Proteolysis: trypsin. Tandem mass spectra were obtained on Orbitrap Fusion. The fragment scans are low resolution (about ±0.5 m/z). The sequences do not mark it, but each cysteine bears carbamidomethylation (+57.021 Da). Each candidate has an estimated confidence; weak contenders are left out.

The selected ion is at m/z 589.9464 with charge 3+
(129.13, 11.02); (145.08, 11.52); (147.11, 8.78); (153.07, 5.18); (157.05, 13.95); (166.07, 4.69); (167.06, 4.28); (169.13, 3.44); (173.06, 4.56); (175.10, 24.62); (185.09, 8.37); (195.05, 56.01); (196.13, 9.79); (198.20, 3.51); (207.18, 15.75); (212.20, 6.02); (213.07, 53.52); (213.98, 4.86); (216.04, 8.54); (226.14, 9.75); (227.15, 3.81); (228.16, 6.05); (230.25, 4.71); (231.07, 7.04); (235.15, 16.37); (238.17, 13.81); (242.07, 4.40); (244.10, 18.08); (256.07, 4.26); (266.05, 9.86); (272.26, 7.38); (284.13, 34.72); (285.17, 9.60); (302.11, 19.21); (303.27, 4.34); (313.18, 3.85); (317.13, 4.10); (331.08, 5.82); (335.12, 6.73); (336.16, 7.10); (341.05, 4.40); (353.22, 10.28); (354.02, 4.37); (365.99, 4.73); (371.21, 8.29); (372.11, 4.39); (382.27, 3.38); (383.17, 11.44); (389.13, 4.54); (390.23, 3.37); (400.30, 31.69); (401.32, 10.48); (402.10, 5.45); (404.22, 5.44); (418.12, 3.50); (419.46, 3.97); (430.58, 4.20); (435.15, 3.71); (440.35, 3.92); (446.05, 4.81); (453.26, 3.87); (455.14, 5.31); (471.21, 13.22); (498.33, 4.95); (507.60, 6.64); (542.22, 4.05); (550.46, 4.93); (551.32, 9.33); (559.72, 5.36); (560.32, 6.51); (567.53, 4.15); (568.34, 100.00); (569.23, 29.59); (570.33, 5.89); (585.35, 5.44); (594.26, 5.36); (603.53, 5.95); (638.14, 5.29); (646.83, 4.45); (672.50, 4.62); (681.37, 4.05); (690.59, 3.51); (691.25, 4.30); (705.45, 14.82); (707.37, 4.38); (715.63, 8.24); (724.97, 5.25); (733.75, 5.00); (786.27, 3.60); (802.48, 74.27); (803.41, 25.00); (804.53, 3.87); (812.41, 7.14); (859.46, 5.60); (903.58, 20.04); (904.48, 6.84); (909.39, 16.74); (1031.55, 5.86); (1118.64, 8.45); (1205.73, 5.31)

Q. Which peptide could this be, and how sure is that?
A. [Acetyl]-STASSSSSQTPHPAPQR
How sure: firm, 99%
Other candidates: none

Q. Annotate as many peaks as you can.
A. 175.10 (y1); 400.30 (y3); 471.21 (y4); 568.34 (y5); 705.45 (y6); 353.22 (y6²⁺); 802.48 (y7); 903.58 (y8); 1031.55 (y9); 1118.64 (y10); 1205.73 (y11); 603.53 (y11²⁺); 646.83 (y12²⁺); 231.07 (b2); 389.13 (b4); 195.05 (b4²⁺); 157.05 (y1-H2O); 382.27 (y3-H2O); 383.17 (y3-NH3); 453.26 (y4-H2O); 213.07 (b2-H2O); 284.13 (b3-H2O); 371.21 (b4-H2O); 302.11 (b3 or y8³⁺); 551.32 (y5-NH3 or y10-NH3²⁺); 401.32 (y3+i); 569.23 (y5+i); 803.41 (y7+i); 904.48 (y8+i)